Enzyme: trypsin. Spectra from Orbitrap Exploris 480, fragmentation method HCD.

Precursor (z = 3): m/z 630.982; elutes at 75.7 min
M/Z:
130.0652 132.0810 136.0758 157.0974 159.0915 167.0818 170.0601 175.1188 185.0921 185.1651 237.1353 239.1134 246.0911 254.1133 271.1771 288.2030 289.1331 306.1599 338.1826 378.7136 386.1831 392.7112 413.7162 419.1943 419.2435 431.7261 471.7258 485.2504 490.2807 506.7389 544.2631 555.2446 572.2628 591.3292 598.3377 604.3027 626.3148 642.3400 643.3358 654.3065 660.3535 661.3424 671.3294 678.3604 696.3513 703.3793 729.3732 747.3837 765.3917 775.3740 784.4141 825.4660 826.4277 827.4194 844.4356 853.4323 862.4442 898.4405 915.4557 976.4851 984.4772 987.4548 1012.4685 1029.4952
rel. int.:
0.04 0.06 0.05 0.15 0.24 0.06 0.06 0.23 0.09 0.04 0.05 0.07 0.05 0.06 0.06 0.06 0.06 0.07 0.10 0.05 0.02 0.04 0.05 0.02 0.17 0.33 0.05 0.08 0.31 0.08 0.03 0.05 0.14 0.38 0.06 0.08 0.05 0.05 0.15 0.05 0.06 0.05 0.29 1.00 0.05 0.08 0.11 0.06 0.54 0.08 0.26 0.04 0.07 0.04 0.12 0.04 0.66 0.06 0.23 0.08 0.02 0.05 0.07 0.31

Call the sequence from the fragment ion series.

Precursor m/z 630.982, charge 3+, neutral mass 1889.924 Da.

y series | from C-terminus | start H2O + H+ (19.018):
y1 175.1188: +156.1010 = R
y2 288.2030: +113.0842 = L/I
y3 419.2435: +131.0405 = M
y4 490.2807: +71.0372 = A
y5 591.3292: +101.0485 = T
y6 678.3604: +87.0312 = S
y7 765.3917: +87.0313 = S
y8 862.4442: +97.0525 = P
y9 976.4851: +114.0409 = N
Subtract the last y ion from the whole peptide (MH+): 914.45 = a gap of unknown composition

Reading the b ions from the N-terminus, with a proton (1.007) as the start:
b 572.2628: +571.2555 = a gap of unknown composition
b 671.3294: +99.0666 = V
b 784.4141: +113.0847 = L/I
b 915.4557: +131.0416 = M
b 1029.4952: +114.0395 = N

These singly charged ions give only part of the sequence: [gap 571.2555]VLMNPSSTAMLR. L = Leu or Ile.

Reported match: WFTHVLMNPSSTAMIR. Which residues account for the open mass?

- WFTH: calculated 571.254, observed 571.2555
Total: 1889.928 Da calculated, 1889.924 Da from the precursor.

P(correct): 0.99
Fragment matches: {"y1": 175.1188, "y2": 288.2030, "y3": 419.2435, "y4": 490.2807, "y5": 591.3292, "y6": 678.3604, "y7": 765.3917, "y8": 862.4442, "y8 2+": 431.7261, "y9": 976.4851, "b4": 572.2628, "b5": 671.3294, "b6": 784.4141, "b6 2+": 392.7112, "b7": 915.4557, "b8": 1029.4952, "y2-NH3": 271.1771, "y7-H2O": 747.3837, "y8-H2O": 844.4356, "b8-NH3": 1012.4685, "b8-NH3 2+": 506.7389, "a2": 306.1599, "a4": 544.2631, "a5": 643.3358, "internal PS-CO": 157.0974, "internal PS-H2O": 167.0818, "internal PS": 185.0921, "internal HV": 237.1353, "internal TH": 239.1134, "internal MN": 246.0911, "internal THV": 338.1826, "internal FTH": 386.1831, "internal FTHV": 485.2504, "imm. W": 159.0915}